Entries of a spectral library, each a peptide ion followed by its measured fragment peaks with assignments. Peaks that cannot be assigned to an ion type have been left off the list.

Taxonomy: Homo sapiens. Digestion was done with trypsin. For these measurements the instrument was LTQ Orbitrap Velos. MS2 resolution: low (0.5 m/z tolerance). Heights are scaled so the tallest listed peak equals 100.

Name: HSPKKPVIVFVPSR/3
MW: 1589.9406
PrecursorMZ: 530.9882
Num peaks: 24
225.10 10 b2
359.16 30 y3
378.96 16 b7-H2O++ or b10+++
435.42 65 b8-H2O++
444.18 11 b8++ or b12+++
458.29 24 y4
484.92 100 b9-H2O++
493.73 16 b9++
507.15 12 y9++
558.55 35 b10-H2O++
560.23 6 b5-H2O
567.38 7 b10++
605.31 62 y5
606.30 20 y5 iso1
608.05 38 b11-H2O++
683.98 47 y12++
704.31 46 y6
705.40 14 y6 iso1
727.69 9 y13++
756.51 7 b7-H2O
817.38 19 y7
818.44 8 y7 iso1
1013.48 8 y9
1014.53 6 y9 iso1
Assignment confidence: near certain, 99%